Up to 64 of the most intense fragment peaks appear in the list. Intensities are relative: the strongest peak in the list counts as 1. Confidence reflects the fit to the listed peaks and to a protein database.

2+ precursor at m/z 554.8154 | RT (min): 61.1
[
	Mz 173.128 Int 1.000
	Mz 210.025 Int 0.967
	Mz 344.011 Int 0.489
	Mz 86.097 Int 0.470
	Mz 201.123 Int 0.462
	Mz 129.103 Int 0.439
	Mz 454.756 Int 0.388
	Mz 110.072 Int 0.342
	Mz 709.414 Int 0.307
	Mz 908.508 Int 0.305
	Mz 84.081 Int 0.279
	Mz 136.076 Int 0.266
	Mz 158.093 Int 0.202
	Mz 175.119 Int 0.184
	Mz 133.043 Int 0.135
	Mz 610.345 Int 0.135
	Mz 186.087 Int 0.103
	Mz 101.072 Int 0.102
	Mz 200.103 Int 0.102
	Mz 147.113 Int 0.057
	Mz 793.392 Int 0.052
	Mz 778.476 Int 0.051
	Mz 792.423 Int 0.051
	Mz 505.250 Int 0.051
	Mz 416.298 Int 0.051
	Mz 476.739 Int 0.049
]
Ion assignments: 175.119 y1 | 610.345 y5 | 709.414 y6 | 908.508 y8 | 454.756 y8(2+) | 201.123 b2 | 158.093 y1-NH3 | 173.128 a2 | 200.103 AQ internal | 86.097 imm. L/I | 101.072 imm. Q | 110.072 imm. H
Ranked matches: {"SLAQVNHALR": 0.90}
Mods: none
Formula: C47H81N17O14
Cleavages seen: 4 of 9
Protein match: GAF domain/GGDEF domain protein (PP_2505, Q88JY8)
Protein positions: 162-171

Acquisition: Sample organism: Pseudomonas putida KT2440. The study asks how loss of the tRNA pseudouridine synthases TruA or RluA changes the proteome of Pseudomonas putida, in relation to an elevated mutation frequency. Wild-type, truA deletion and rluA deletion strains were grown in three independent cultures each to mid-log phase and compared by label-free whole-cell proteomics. Recorded for this sample: strain: PaW85 (KT2440 isogenic); material: whole cells; genotype: wild type; medium: M9 glucose + casamino acids; time: mid-log phase. The proteins underwent trypsin digestion. Instrument = LTQ Orbitrap XL.